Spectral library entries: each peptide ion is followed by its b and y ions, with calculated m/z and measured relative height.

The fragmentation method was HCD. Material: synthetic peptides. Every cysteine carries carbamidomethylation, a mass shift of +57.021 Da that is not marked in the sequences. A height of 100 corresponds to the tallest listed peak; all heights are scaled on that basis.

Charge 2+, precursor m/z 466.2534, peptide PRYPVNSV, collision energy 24
-----
118.086=27 "y1"
205.118=58 "y2"
254.161=17 "b2"
307.176=7 "b5²⁺"
319.161=19 "y3"
364.198=38 "b6²⁺"
407.714=50 "b7²⁺"
417.224=15 "b3"
515.282=4 "y5"
613.346=79 "b5"
678.346=10 "y6"
727.389=100 "b6"
814.421=40 "b7"
-----

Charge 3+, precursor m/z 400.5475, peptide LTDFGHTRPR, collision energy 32
-----
175.119=10 "y1"
215.139=5 "b2"
272.172=12 "y2"
333.693=7 "y5²⁺"
362.204=15 "y6²⁺"
435.738=100 "y7²⁺"
493.252=42 "y8²⁺"
529.320=4 "y4"
543.776=51 "y9²⁺"
666.379=1 "y5"
723.401=2 "y6"
-----

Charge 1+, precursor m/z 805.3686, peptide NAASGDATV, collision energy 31
-----
186.087=100 "b2"
219.134=31 "y2"
257.124=70 "b3"
290.171=9 "y3"
344.156=27 "b4"
516.205=31 "b6"
549.251=14 "y6"
587.242=22 "b7"
620.289=9 "y7"
688.290=9 "b8"
-----

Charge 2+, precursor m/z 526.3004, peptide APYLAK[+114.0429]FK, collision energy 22
-----
147.113=4 "y1"
169.097=22 "b2"
294.181=7 "y2"
332.160=22 "b3"
442.255=32 "y6²⁺"
445.245=19 "b4"
490.782=100 "y7²⁺"
516.282=9 "b5"
536.319=20 "y3"
607.356=52 "y4"
720.440=36 "y5"
758.420=5 "b6"
883.504=55 "y6"
905.488=5 "b7"
980.556=3 "y7"
-----

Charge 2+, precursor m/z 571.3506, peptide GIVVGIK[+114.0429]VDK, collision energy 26
-----
147.113=5 "y1"
171.113=22 "b2"
262.140=5 "y2"
270.181=59 "b3"
361.208=6 "y3"
369.250=13 "b4"
387.229=1 "y6²⁺"
426.271=5 "b5"
436.764=16 "y7²⁺"
486.298=35 "y8²⁺"
539.355=2 "b6"
603.346=15 "y4"
716.430=12 "y5"
773.452=100 "y6"
781.493=3 "b7"
872.520=71 "y7"
880.561=1 "b8"
971.588=29 "y8"
995.588=3 "b9"
-----

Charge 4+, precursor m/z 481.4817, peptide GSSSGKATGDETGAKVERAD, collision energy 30
-----
134.045=2 "y1"
145.061=18 "b2"
295.151=2 "y5²⁺"
359.198=5 "y6²⁺"
361.183=3 "y3"
394.717=3 "y7²⁺"
423.227=13 "y8²⁺"
450.216=3 "y13³⁺"
473.751=33 "y9²⁺"
490.226=11 "y4"
516.594=7 "y15³⁺"
535.601=25 "y16³⁺"
538.273=17 "y10²⁺"
564.611=53 "y17³⁺"
575.278=2 "b7"
589.294=20 "y5"
593.622=100 "y18³⁺"
595.786=9 "y11²⁺"
622.633=2 "y19³⁺"
624.297=32 "y12²⁺"
674.821=28 "y13²⁺"
676.326=2 "b8"
710.339=38 "y14²⁺"
717.389=7 "y6"
774.387=2 "y15²⁺"
788.426=2 "y7"
802.897=5 "y16²⁺"
845.448=5 "y8"
946.495=2 "y9"
-----

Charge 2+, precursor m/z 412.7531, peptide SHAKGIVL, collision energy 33
-----
132.102=44 "y1"
225.098=100 "b2"
231.170=26 "y2"
296.135=34 "b3"
297.672=15 "b6²⁺"
347.206=4 "b7²⁺"
369.237=5 "y7²⁺"
424.230=12 "b4"
481.252=39 "b5"
594.336=55 "b6"
600.408=9 "y6"
693.404=13 "b7"
-----

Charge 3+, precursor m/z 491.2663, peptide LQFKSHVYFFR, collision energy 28
-----
175.119=15 "y1"
242.150=26 "b2"
371.206=4 "b6²⁺"
420.740=8 "b7²⁺"
469.256=16 "y3"
478.243=10 "y7²⁺"
542.290=13 "y8²⁺"
615.825=100 "y9²⁺"
632.319=53 "y4"
679.854=14 "y10²⁺"
731.388=16 "y5"
741.404=8 "b6"
868.446=11 "y6"
955.478=17 "y7"
-----

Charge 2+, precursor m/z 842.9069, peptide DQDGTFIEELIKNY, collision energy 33
-----
182.081=12 "y1"
244.093=63 "b2"
296.124=35 "y2"
359.120=22 "b3"
416.141=5 "b4"
424.219=100 "y3"
517.189=8 "b5"
537.303=27 "y4"
650.387=10 "y5"
664.257=8 "b6"
777.341=6 "b7"
779.430=14 "y6"
908.472=16 "y7"
1021.556=13 "y8"
1035.427=6 "b9"
1148.511=4 "b10"
1168.625=11 "y9"
1441.721=10 "y12"
-----

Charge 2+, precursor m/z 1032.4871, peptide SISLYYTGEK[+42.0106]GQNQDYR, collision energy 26
-----
175.119=9 "y1"
201.123=19 "b2"
288.155=21 "b3"
338.182=32 "y2"
401.239=18 "b4"
453.209=15 "y3"
564.303=14 "b5"
581.268=10 "y4"
669.308=8 "y11²⁺"
695.311=27 "y5"
727.366=8 "b6"
750.839=16 "y12²⁺"
823.369=20 "y6"
828.414=3 "b7"
832.371=14 "y13²⁺"
880.391=81 "y7"
885.435=2 "b8"
888.913=3 "y14²⁺"
932.429=6 "y15²⁺"
1014.478=6 "b9"
1050.496=46 "y8"
1179.539=21 "y9"
1236.560=100 "y10"
1337.608=100 "y11"
1500.671=90 "y12"
1663.735=24 "y13"
-----

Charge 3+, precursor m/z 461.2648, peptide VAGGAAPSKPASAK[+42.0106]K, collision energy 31
-----
147.113=17 "y1"
171.113=50 "b2"
228.134=5 "b3"
317.218=19 "y2"
322.192=12 "y6²⁺"
356.193=2 "b5"
386.240=8 "y7²⁺"
388.255=6 "y3"
429.756=4 "y8²⁺"
475.287=9 "y4"
478.282=89 "y9²⁺"
513.801=32 "y10²⁺"
546.325=4 "y5"
549.319=5 "y11²⁺"
577.830=16 "y12²⁺"
606.341=100 "y13²⁺"
641.859=68 "y14²⁺"
643.377=92 "y6"
771.472=7 "y7"
858.504=14 "y8"
955.557=87 "y9"
1026.594=6 "y10"
1065.569=4 "b13"
1154.653=1 "y12"
-----

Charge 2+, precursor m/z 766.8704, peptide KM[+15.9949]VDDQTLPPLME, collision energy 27
-----
148.060=6 "y1"
279.101=13 "y2"
392.185=2 "y3"
474.229=2 "b8²⁺"
489.238=8 "y4"
490.233=2 "b4"
522.755=4 "b9²⁺"
571.282=5 "b10²⁺"
586.291=100 "y5"
605.260=1 "b5"
627.824=3 "b11²⁺"
733.319=2 "b6"
834.366=3 "b7"
947.450=49 "b8"
1044.503=3 "b9"
1254.640=6 "b11"
-----

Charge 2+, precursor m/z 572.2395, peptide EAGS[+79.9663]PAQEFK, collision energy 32
-----
147.113=42 "y1"
201.087=14 "b2"
258.108=7 "b3"
294.181=66 "y2"
360.190=15 "y6²⁺"
507.718=2 "y9²⁺"
551.282=41 "y4"
622.320=53 "y5"
719.372=100 "y6"
943.392=15 "y8"
1014.429=2 "y9"
-----

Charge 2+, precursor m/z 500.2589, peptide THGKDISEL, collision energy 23
-----
132.102=12 "y1"
239.114=77 "b2"
261.145=8 "y2"
296.135=2 "b3"
348.177=8 "y3"
370.190=5 "b7²⁺"
424.230=1 "b4"
434.712=100 "b8²⁺"
449.735=52 "y8²⁺"
539.257=5 "b5"
652.341=20 "b6"
704.383=3 "y6"
739.373=19 "b7"
761.404=94 "y7"
868.416=17 "b8"
-----